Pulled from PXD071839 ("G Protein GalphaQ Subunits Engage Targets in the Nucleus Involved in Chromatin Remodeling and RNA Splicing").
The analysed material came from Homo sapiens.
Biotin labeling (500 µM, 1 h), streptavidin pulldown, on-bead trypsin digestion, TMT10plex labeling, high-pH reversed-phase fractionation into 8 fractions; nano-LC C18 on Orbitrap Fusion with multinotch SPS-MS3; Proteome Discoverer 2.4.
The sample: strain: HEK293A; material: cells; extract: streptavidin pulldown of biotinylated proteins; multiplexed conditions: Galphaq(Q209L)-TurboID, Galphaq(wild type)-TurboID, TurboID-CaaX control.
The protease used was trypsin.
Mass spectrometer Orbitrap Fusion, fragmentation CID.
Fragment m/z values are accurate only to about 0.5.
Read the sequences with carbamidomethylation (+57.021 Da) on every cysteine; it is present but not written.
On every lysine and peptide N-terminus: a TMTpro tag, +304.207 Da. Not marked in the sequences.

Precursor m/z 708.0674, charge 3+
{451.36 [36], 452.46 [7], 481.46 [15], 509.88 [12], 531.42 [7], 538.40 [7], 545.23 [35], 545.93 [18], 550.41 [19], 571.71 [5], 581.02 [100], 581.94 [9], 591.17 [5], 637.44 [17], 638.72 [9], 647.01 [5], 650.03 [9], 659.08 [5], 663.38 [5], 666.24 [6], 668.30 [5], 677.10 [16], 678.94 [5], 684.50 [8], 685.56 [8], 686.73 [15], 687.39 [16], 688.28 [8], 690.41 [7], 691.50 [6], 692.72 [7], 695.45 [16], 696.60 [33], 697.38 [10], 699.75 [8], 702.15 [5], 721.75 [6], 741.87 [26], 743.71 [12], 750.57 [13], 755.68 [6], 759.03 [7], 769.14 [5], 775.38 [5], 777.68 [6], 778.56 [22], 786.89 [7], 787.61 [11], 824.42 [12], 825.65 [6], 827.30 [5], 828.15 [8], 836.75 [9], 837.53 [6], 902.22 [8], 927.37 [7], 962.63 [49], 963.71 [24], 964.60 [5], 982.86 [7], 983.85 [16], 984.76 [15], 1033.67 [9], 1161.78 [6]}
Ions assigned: 451.36 is y1, 550.41 is y2, 637.44 is y3, 750.57 is y4, 962.63 is y6, 1033.67 is y7, 1161.78 is y9, 650.03 is y10 2+, 824.42 is b5, 481.46 is b6 2+, 509.88 is b7 2+, 545.23 is b8 2+, 581.02 is b9 2+, 686.73 is b11 2+, 786.89 is b13 2+, 836.75 is b14 2+, 743.71 is b12 2+ or y12-NH3 2+, 452.46 is y1 iso1, 963.71 is y6 iso1
Candidate peptides: {"SEVGFHGAAPDISVK": 0.99}
Molecular formula: C83[13C]14H154N20[15N]4O28 | Mass error: +4.2 ppm | Share of listed intensity explained: 50% | Bond coverage: 9 of 14 | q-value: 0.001 | Protein: Neuroblast differentiation-associated protein AHNAK (AHNAK, Q09666) | Position in protein: 5530-5544 | Organism: Homo sapiens | Peptide ends: one end was not made by the enzyme